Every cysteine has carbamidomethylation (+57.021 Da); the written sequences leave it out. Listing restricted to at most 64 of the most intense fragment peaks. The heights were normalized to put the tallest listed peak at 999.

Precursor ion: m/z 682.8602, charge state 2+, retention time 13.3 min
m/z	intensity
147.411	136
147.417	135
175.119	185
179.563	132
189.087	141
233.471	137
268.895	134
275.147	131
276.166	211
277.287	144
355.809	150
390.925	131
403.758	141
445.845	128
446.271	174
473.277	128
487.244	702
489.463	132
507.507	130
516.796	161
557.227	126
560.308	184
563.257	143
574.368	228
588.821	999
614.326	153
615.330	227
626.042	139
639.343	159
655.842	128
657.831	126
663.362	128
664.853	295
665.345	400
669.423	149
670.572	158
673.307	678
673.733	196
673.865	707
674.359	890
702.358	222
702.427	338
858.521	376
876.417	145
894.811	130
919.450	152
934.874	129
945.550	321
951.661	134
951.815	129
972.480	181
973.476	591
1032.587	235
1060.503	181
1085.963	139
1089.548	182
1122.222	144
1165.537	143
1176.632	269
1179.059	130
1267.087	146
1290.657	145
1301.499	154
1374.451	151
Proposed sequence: STGSSSGVQKAVTR
Match confidence: 0.99
Could also be: -
Modified residues: none
Mass error: +0.2 ppm
Neutral mass: 1363.706 Da
Assignments:
147.411	136	?
147.417	135	?
175.119	185	y1
179.563	132	?
189.087	141	b2
233.471	137	?
268.895	134	?
275.147	131	?
276.166	211	y2
277.287	144	?
355.809	150	?
390.925	131	?
403.758	141	?
445.845	128	?
446.271	174	y4
473.277	128	y9++
487.244	702	?
489.463	132	?
507.507	130	?
516.796	161	y10++
557.227	126	?
560.308	184	y11++
563.257	143	?
574.368	228	y5
588.821	999	y12++
614.326	153	?
615.330	227	?
626.042	139	?
639.343	159	y13++
655.842	128	?
657.831	126	?
663.362	128	?
664.853	295	?
665.345	400	?
669.423	149	?
670.572	158	?
673.307	678	?
673.733	196	?
673.865	707	?
674.359	890	?
702.358	222	?
702.427	338	y6
858.521	376	y8
876.417	145	?
894.811	130	?
919.450	152	b10
934.874	129	?
945.550	321	y9
951.661	134	?
951.815	129	?
972.480	181	b11-H2O
973.476	591	?
1032.587	235	y10
1060.503	181	?
1085.963	139	?
1089.548	182	b12
1122.222	144	?
1165.537	143	?
1176.632	269	y12
1179.059	130	?
1267.087	146	?
1290.657	145	?
1301.499	154	?
1374.451	151	?

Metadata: Recorded for this sample: run type: standard. Fragmentation was done with HCD. No biological sample was used; the peptides were synthesised.